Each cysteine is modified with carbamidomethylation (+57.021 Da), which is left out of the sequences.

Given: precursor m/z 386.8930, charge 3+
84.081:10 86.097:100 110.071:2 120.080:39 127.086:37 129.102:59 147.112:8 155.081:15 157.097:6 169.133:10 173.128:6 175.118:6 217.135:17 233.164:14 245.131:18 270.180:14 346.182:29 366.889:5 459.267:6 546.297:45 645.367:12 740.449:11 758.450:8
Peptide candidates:
1) GVLMLVSLNGR [50%]
2) GVLMLVSINGR [50%]
Mass alone cannot separate the I and L versions.
Measured neutral mass: 1157.657 Da
Fragment matches (top candidate): {"86.097": "immonium L/I", "129.102": "a_2+", "157.097": "b_2+", "175.118": "y_1+", "217.135": "internal LM-CO", "245.131": "internal LM", "270.180": "b_3+", "346.182": "y_3+", "459.267": "y_4+", "546.297": "y_5+", "645.367": "y_6+", "758.450": "y_7+"}

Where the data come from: The sample comes from Pseudomonas putida KT2440. Sample conditions: strain: PaW85 (KT2440 isogenic); material: whole cells; genotype: rluA deletion; medium: M9 glucose + casamino acids; time: mid-log phase. Cleaved with trypsin. Acquired on LTQ Orbitrap XL.